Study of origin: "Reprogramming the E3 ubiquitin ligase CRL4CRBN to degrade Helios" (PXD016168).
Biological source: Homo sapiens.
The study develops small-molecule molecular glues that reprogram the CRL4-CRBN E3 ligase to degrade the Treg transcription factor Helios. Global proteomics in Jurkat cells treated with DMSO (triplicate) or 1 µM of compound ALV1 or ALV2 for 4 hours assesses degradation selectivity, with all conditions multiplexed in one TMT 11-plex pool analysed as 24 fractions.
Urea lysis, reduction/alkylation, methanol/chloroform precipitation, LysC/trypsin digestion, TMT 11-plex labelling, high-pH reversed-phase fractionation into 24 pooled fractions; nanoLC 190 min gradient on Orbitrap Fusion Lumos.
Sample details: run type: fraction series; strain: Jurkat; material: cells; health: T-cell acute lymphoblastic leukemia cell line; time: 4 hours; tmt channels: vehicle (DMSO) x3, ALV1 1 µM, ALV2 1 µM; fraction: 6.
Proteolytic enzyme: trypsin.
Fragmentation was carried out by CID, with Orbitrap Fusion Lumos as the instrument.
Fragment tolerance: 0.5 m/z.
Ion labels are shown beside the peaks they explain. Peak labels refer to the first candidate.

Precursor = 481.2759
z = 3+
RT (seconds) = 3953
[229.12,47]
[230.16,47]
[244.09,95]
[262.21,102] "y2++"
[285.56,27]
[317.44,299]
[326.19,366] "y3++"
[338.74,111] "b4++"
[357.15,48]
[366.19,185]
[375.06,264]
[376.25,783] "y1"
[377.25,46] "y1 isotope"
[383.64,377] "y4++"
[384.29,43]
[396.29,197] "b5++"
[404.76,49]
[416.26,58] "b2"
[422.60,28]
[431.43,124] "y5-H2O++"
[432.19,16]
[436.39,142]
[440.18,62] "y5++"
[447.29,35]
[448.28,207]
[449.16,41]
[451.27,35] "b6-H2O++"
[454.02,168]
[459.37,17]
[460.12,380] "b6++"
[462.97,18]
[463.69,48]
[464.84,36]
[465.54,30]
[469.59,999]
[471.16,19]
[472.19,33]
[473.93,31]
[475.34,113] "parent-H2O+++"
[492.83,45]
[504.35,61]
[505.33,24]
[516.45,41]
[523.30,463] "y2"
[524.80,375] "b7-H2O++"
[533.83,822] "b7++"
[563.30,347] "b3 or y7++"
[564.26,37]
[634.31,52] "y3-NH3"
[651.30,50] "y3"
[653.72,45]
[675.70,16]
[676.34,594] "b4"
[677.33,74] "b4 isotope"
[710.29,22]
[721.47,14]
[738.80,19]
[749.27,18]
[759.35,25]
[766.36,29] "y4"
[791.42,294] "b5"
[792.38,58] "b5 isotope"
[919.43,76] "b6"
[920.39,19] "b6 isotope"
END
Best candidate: (tmt)-SVFLDQM(ox)K(tmt), 0.99
PTMs: a TMT 6/10/11-plex tag on the N-terminus, oxidation on M7 and a TMT 6/10/11-plex tag on K8
Chemical formula: C59[13C]8H110N12[15N]2O18S
Precursor mass error: +0.4 ppm
Share of listed intensity explained: 64%
Cleavages seen: 6 of 7
Protein: eIF5-mimic protein 1 (BZW2, Q9Y6E2)
Residues: 392-399
Species: Homo sapiens
Neutral mass: 1440.806 Da
Residues whose order the peaks leave open: S1-V2